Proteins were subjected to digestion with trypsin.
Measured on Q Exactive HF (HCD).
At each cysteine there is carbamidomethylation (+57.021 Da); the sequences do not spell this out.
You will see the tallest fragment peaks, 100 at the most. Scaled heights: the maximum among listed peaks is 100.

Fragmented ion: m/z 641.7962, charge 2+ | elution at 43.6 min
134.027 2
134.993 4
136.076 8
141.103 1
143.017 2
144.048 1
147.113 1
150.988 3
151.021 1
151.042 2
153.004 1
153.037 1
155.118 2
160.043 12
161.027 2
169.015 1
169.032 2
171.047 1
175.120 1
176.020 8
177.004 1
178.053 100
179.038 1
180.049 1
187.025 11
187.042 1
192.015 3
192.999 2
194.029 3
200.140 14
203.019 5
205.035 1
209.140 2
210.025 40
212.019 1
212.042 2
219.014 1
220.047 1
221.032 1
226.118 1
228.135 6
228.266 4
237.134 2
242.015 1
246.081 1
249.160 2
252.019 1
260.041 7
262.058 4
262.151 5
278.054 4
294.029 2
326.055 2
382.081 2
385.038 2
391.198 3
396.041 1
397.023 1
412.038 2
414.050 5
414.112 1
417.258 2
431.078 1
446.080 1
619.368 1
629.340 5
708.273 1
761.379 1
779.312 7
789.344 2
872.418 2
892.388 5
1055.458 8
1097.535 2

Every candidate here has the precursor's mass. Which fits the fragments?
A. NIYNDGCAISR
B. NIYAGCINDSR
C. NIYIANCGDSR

Chosen: C (NIYIANCGDSR). How many b and y ions does each candidate match? 6 for A, 6 for B and 8 for C.

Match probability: 99%
Peaks accounted for: {"200.140": "a(2)", "1055.458": "y(9)", "136.076": "Imm-Y", "779.312": "y(7)", "228.135": "b(2)", "892.388": "y(8)", "262.151": "y(2)", "391.198": "b(3)", "708.273": "y(6)", "175.120": "y(1)"}